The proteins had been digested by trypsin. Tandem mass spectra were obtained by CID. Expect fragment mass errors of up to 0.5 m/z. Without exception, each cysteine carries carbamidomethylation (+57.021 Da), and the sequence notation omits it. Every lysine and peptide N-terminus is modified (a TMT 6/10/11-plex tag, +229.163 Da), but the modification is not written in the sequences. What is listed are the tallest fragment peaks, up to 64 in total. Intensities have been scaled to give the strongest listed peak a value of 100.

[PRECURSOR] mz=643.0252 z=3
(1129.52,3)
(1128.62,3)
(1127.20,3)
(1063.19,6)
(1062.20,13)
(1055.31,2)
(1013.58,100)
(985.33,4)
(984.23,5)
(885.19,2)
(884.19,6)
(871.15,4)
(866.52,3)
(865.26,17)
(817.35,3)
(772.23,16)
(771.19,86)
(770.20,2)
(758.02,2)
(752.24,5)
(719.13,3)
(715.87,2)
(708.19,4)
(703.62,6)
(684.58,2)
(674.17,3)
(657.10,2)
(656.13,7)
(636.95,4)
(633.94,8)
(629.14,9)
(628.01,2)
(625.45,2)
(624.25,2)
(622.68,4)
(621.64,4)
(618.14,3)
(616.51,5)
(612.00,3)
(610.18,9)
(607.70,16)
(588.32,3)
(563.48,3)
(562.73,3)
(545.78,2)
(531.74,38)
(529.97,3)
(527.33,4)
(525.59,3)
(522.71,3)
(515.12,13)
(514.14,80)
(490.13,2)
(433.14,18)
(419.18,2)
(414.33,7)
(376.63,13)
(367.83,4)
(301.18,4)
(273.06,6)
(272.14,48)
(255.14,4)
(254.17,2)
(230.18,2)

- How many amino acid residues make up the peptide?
  Number of residues: 15.

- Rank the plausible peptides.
  HLNSALPQEFATLTR (very high)

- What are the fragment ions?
  490.13,y4
708.19,y6
1062.20,y9
531.74,y9++
588.32,y10++
752.24,b5
376.63,b5++
865.26,b6
433.14,b6++
545.78,b8++
610.18,b9++
1063.19,y9 iso1

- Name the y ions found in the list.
  y4, y6, y9 and y10.